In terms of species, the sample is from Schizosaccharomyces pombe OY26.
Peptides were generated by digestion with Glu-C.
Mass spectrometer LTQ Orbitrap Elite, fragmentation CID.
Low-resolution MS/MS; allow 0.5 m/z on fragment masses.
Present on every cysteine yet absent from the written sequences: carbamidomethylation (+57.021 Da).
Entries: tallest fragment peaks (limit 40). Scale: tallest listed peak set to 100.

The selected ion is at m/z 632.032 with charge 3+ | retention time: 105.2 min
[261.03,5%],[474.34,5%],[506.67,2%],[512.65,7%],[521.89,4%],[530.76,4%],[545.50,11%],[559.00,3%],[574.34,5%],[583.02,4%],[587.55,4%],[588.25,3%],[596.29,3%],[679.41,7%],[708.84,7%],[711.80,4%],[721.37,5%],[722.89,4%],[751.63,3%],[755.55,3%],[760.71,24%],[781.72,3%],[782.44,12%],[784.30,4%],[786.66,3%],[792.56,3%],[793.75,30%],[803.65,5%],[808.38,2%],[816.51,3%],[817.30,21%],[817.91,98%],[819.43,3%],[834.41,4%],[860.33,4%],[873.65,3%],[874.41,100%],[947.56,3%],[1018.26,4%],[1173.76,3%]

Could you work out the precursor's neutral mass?
It comes to 1893.074 Da, via (m/z − 1.00728) × 3.

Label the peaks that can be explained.
y_2 (261.03) | y_6 (721.37) | y_7 (834.41) | b_8 (819.43) | b_10^2 (530.76) | b_11 (1173.76) | b_11^2 (587.55) | b_14^2 (782.44) | b_15^2 (817.91) | b_15^3 (545.50) | b_16^2 (874.41) | y_7-H2O (816.51)

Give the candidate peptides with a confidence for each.
1) VTHTPLGLQLIKNFAIE: firm

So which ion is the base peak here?
m/z 874.41 corresponds to b_16^2, i.e. the first 16 residues (VTHTPLGLQLIKNFAI), charge 2+.

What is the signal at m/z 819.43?
m/z 819.43, ion b_8, the first 8 residues (VTHTPLGL), charge 1+.

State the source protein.
GMP synthase [glutamine-hydrolyzing] (gua2, Q9P772), residues 192 to 208.